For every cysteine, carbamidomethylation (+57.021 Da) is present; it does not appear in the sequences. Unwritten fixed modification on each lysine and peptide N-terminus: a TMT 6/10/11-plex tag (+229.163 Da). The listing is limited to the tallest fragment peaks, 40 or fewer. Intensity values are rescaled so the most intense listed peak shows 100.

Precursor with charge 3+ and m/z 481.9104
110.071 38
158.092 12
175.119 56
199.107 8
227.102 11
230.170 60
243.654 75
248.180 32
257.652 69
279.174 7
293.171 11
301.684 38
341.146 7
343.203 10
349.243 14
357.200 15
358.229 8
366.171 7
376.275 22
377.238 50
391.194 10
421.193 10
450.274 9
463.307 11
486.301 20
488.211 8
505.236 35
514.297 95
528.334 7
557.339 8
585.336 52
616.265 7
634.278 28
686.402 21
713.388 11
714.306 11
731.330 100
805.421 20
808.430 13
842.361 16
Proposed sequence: FHAQPENSER (confidence 0.99)
Mods: only the fixed ones
Calculated mass: 1442.7105 Da
Matched intensity: 74%
From protein: Myomegalin (Pde4dip, Q80YT7)
Residues: 892-901
Order taken from the database: S8-E9
Annotated peaks:
* 110.071 = immonium H
* 158.092 = y1-NH3
* 175.119 = y1
* 199.107 = internal-PE-CO
* 227.102 = internal-PE
* 230.170 = cleaved tag
* 257.652 = b2++
* 293.171 = b3++
* 341.146 = internal-PEN
* 349.243 = a1
* 357.200 = b4++
* 366.171 = y6++
* 377.238 = b1
* 391.194 = y3
* 421.193 = y7-H2O++
* 486.301 = a2
* 488.211 = y4-NH3
* 505.236 = y4
* 514.297 = b2
* 557.339 = a3
* 585.336 = b3
* 616.265 = y5-H2O
* 634.278 = y5
* 713.388 = b4
* 714.306 = y6-NH3
* 731.330 = y6
* 842.361 = y7-NH3

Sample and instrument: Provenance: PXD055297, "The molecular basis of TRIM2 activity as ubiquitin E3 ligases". Species listed for the study: Homo sapiens and Mus musculus. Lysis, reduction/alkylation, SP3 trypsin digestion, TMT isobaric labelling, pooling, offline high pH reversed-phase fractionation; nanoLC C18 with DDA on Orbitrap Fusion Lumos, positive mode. Digest: trypsin. Ion dissociation was performed by HCD.